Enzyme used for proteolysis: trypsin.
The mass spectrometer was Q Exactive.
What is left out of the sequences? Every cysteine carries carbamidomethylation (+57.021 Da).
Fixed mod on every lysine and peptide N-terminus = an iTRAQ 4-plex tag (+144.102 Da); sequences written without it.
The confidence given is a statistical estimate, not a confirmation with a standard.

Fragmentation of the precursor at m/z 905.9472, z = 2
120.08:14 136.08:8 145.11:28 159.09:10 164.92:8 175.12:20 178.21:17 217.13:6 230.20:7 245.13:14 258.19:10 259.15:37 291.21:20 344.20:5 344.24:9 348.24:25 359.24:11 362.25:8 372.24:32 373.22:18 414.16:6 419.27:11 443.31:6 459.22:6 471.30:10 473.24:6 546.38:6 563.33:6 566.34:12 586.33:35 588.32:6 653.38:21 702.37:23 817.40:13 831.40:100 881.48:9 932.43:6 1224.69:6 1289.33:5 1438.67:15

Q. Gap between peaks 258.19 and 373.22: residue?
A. Observed difference: 115.03. Matching residue: aspartate (D). Residue mass: 115.03.

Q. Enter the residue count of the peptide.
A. Residue count: 13.

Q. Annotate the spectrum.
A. 175.12 -> y1 +R, 588.32 -> y4 +WLN, 702.37 -> y5 +N, 817.40 -> y6 +D, 932.43 -> y7 +D, 1438.67 -> y11, 258.19 -> b1 +I, 373.22 -> b2 +D, 230.20 -> a1, 120.08 -> imm F, 136.08 -> imm Y, 159.09 -> imm W, 145.11 -> whole tag

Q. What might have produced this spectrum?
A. IDPVYFDDNWLNR
Estimated probability: 99%
Competing matches: none close

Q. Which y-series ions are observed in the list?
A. y1, y4, y5, y6, y7 and y11.

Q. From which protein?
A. Protein Hook homolog 3 (Hook3, Q8BUK6), residues 48 to 60.

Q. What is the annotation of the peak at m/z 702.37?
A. m/z 702.37: y5, the last 5 residues (NWLNR), charge 1+.